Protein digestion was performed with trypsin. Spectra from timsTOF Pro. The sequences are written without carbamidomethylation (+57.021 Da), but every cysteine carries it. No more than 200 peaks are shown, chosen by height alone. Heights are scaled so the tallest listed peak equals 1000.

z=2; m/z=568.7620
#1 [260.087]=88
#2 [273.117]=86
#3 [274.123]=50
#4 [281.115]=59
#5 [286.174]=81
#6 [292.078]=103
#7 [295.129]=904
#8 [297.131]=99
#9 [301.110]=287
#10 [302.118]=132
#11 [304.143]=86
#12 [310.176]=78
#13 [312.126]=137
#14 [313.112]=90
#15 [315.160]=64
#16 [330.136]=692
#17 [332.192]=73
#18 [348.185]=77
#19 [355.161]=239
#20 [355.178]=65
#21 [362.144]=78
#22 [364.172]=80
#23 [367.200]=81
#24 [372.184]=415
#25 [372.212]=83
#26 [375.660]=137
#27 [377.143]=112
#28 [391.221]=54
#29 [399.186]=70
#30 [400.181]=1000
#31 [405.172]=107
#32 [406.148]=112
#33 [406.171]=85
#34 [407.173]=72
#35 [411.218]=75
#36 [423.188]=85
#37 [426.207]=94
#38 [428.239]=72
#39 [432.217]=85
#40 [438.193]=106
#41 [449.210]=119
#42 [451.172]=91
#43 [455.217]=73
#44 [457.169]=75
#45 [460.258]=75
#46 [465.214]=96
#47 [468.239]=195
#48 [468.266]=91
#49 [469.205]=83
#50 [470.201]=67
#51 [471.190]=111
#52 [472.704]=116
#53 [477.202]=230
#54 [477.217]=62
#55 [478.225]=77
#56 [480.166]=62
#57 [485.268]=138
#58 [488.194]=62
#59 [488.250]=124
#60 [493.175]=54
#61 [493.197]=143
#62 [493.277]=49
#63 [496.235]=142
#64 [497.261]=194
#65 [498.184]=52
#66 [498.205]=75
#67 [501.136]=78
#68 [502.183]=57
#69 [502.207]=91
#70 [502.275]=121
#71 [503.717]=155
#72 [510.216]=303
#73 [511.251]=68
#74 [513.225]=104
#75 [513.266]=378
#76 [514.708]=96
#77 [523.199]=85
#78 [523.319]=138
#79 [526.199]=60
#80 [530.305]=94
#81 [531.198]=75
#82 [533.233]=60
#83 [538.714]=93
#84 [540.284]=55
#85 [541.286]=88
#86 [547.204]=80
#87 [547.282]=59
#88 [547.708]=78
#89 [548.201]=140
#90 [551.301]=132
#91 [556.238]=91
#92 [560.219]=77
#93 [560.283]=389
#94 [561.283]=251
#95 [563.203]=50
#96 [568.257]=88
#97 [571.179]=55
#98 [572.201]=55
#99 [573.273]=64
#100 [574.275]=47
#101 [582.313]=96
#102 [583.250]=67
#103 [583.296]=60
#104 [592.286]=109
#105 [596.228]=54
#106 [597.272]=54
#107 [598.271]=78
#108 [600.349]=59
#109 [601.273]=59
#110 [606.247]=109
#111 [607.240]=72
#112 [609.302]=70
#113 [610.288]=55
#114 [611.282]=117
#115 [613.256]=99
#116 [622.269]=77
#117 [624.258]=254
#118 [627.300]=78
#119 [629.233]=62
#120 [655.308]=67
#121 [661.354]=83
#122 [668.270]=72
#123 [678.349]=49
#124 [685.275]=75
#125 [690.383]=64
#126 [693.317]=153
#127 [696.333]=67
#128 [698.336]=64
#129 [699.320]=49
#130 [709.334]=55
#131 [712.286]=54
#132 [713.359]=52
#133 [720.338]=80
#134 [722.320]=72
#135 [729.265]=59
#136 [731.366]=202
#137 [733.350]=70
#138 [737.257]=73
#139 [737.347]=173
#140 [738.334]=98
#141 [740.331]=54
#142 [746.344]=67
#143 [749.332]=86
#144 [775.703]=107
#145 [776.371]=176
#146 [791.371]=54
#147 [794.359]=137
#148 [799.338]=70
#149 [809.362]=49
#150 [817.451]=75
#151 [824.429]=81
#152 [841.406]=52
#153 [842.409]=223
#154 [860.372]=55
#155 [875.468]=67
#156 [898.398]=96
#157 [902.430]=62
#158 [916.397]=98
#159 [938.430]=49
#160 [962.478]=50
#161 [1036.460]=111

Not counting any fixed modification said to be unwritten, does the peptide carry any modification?
No.

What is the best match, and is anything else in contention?
GENVINSQFE (prob. 99%)

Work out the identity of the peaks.
273.117 a3 | 295.129 y2 | 301.110 b3 | 372.184 a4 | 400.181 b4 | 405.172 y3-H2O | 423.188 y3 | 485.268 a5 | 493.197 y4-NH3 | 496.235 b5-NH3 | 510.216 y4 | 513.266 b5 | 606.247 y5-H2O | 607.240 y5-NH3 | 609.302 b6-H2O | 610.288 b6-NH3 | 624.258 y5 | 627.300 b6 | 696.333 b7-H2O | 737.347 y6 | 842.409 b8

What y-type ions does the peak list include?
y2, y3, y4, y5 and y6.

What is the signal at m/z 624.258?
The peak at m/z 624.258 is assigned to y5, which represents the last 5 residues (NSQFE), charge 1+.

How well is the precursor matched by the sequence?
Error in ppm: -4.5 (calculated m/z 568.7646).

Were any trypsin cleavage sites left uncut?
Zero.